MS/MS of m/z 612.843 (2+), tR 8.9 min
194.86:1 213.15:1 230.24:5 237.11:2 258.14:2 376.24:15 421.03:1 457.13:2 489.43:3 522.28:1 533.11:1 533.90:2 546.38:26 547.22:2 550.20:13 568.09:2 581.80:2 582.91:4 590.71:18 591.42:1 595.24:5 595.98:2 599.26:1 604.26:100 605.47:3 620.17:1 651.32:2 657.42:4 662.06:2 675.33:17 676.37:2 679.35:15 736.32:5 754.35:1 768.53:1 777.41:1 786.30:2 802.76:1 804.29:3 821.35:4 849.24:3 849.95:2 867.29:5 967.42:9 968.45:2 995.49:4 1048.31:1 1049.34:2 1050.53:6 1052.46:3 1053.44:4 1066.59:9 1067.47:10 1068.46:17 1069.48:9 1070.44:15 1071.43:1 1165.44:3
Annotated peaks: y1+ = 376.24, y2+ = 489.43, y3+ = 546.38, y4+ = 675.33, y5+ = 804.29, y6+ = 967.42, y7+ = 1068.46, b2+ = 258.14, b4+ = 550.20, b5+ = 679.35, b6+ = 736.32, b7+ = 849.24, y4-H2O+ = 657.42, y5-H2O+ = 786.30, y7-H2O+ = 1050.53, a2+ = 230.24, a7+ = 821.35, prec-H2O++ = 604.26, y3+ isotope = 547.22, y4+ isotope = 676.37, y6+ isotope = 968.45, y7+ isotope = 1069.48
Sequences that fit:
1) RTYEEGLK[TMT6plex] (very high)
Modifications: a TMT 6/10/11-plex tag on K8 | Calculated mass: 1223.6713 Da | Share of listed intensity explained: 69% | Bonds covered: 7 of 7

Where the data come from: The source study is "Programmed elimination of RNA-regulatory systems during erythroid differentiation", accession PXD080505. The study's record names Homo sapiens and Mus musculus. The sample: material: sorted blood reticulocytes; method: TMT multiplexed, SPS-MS3 with FAIMS; fraction: BPRP fraction 06. The digesting enzyme was trypsin. The peptide ions were fragmented by CID. Fragments were measured at unit resolution, so match them within 0.5 m/z.